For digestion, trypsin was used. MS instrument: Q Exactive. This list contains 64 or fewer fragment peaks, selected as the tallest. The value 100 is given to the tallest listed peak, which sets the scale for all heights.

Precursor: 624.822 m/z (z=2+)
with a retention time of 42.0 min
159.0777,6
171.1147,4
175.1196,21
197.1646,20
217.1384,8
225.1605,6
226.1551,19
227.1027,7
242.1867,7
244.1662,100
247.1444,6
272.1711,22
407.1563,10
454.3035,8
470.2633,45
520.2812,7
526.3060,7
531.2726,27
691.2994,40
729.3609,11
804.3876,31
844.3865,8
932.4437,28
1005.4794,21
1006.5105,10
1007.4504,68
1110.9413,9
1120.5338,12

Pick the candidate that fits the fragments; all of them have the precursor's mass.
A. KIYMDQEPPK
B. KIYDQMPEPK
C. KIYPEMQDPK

Candidate B: KIYDQMPEPK. b and y ions with a match: 7 for A, 9 for B and 6 for C.

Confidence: almost certain, 99%
What each peak is: 244.17 y2, 1007.45 y8, 470.26 y4, 1005.48 b8, 226.16 y2-H2O, 1120.53 y9, 729.36 y6, 407.16 internal YDQ, 844.39 y7, 520.28 b4, 227.10 internal PE, 242.19 b2, 225.16 b2-NH3